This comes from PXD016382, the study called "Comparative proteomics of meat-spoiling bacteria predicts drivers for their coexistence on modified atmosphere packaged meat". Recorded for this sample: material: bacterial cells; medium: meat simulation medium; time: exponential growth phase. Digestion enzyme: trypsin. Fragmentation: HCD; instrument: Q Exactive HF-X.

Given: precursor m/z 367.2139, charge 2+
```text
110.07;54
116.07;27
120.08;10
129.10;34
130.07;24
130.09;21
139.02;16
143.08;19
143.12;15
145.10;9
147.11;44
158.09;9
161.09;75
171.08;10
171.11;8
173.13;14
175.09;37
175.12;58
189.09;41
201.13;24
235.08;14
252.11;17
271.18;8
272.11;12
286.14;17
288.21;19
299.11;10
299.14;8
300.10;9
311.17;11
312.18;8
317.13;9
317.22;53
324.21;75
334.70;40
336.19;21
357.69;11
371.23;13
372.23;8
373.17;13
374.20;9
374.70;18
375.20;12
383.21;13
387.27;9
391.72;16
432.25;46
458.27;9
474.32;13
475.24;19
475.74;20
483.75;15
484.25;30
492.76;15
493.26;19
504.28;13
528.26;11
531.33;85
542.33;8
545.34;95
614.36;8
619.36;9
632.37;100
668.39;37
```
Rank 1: TSLN(deam)GIK [very strong]
Calculated monoisotopic mass: 732.4018 Da | Mass error: +15.6 ppm | Cleavages seen: 5 of 6 | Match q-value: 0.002 | Protein match: ATP synthase subunit delta (atpH, A0A9Q3SV77) | Residues: 31-37 | Taxon: Leuconostoc gasicomitatum | Order not shown by the fragments: G5-I6
Annotated peaks: 147.11: y1, 317.22: y3, 432.25: y4, 545.34: y5, 632.37: y6, 189.09: b2, 129.10: y1-H2O, 130.09: y1-NH3, 614.36: y6-H2O, 171.08: b2-H2O, 161.09: a2, 286.14: LN(deam)G internal, 373.17: SLN(deam)G internal